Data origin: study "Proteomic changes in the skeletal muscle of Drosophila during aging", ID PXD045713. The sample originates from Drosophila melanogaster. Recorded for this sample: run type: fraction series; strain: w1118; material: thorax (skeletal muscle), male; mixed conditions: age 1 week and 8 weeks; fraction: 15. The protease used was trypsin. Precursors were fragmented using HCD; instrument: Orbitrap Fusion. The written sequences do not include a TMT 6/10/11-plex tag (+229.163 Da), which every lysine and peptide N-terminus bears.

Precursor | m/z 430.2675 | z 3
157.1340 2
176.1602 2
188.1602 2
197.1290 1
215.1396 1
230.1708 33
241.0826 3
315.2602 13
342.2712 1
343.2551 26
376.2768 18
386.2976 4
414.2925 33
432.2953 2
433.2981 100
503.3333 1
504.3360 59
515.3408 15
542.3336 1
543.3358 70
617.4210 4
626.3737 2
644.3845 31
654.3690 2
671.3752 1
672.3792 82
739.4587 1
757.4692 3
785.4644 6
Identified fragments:
y1 +K: 376.28
y2 +G: 433.30
y3 +A: 504.34
y4 +L: 617.42
b1 +I: 343.26
b2 +A: 414.29
b3 +E: 543.34
b4 +E: 672.38
b5 +L: 785.46
b4-H2O: 654.37
a1: 315.26
a2: 386.30
a3: 515.34
a4: 644.38
a5: 757.47
whole tag: 230.17
Proposed sequence: IAEELAGK
Confidence in the match: near certain
Formula: C52[13C]8H103N11[15N]2O17
Calculated monoisotopic mass: 1287.7804 Da
Bond coverage: 7 of 7
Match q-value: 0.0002
Source protein: Protein dj-1beta (dj-1beta, Q9VA37)
Position in protein: 165-172
Measured neutral mass: 1287.781 Da